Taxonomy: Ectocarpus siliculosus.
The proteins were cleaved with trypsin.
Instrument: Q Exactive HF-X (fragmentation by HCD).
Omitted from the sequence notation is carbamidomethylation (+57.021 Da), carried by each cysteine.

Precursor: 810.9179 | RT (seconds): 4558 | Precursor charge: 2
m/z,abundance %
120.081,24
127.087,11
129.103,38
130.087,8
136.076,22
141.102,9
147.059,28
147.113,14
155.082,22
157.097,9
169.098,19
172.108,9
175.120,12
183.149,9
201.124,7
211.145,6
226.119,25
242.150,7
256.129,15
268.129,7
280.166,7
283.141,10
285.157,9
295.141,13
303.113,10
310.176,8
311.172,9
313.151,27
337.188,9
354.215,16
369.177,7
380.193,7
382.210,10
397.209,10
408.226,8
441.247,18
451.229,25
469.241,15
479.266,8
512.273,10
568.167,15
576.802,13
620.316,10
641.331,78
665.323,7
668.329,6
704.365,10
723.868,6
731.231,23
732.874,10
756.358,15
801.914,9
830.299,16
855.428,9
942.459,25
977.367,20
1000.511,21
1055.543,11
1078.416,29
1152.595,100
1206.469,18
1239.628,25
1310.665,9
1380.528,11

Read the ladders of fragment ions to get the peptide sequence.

Neutral precursor mass: 1619.821 Da, from m/z 810.9179 at charge 2+.

The y-ion series, read from the C-terminus, with a start of 19.018 (water plus a proton):
y1 147.113: +128.095 = K
y2 310.176: +163.063 = Y
y3 397.209: +87.033 = S
y5 641.331: +244.122 = maybe F + P, or L/I + M; order not shown
y6 756.358: +115.027 = D
y7 855.428: +99.070 = V
y8 942.459: +87.031 = S
y9 1055.543: +113.084 = L/I
y10 1152.595: +97.052 = P
y11 1239.628: +87.033 = S
y12 1310.665: +71.037 = A
Last y ion to whole peptide (MH+): 310.16 = a gap of unknown composition

b series, N-terminal end first, starting from the mass of a proton (1.007):
b? 157.097: +156.090 = maybe R, or G + V; order not shown
b? 311.172: +154.075 = maybe G + P; order not shown
b? 382.210: +71.038 = A
b? 469.241: +87.031 = S

That gives [156.090][154.075]ASPLSVD[244.122]SYK; these steps do not settle the rest. L stands for leucine or isoleucine, which have the same mass.

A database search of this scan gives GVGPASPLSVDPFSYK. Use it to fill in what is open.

156.090 Da is GV, whose residues add up to 156.090.
154.075 Da is GP, whose residues add up to 154.074.
244.122 Da is PF, whose residues add up to 244.121.
Total: 1619.820 Da calculated, 1619.821 Da from the precursor.

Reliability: very high, 99%
Assigned peaks:
- y1 +K, 147.113
- y2 +Y, 310.176
- y3 +S, 397.209
- y5 +PF, 641.331
- y6 +D, 756.358
- y7 +V, 855.428
- y8 +S, 942.459
- y9 +L, 1055.543
- y10 +P, 1152.595
- y10++, 576.802
- y11 +S, 1239.628
- y11++, 620.316
- y12 +A, 1310.665
- y13++ +P, 704.365
- y14++ +G, 732.874
- b2 +GV, 157.097
- b4 +GP, 311.172
- b5 +A, 382.210
- b6 +S, 469.241
- y1-NH3, 130.087
- y14-H2O++, 723.868
- b6-H2O, 451.229
- a2, 129.103
- a5, 354.215
- a6, 441.247
- precursor-H2O++, 801.914
- int. GP-CO, 127.087
- int. PA-CO, 141.102
- int. GP, 155.082
- int. PA, 169.098
- int. PL-CO, 183.149
- int. LS, 201.124
- int. PL, 211.145
- int. GPA, 226.119
- int. PAS, 256.129
- int. GPAS, 313.151
- int. PLSVD, 512.273
- immonium F, 120.081
- immonium Y, 136.076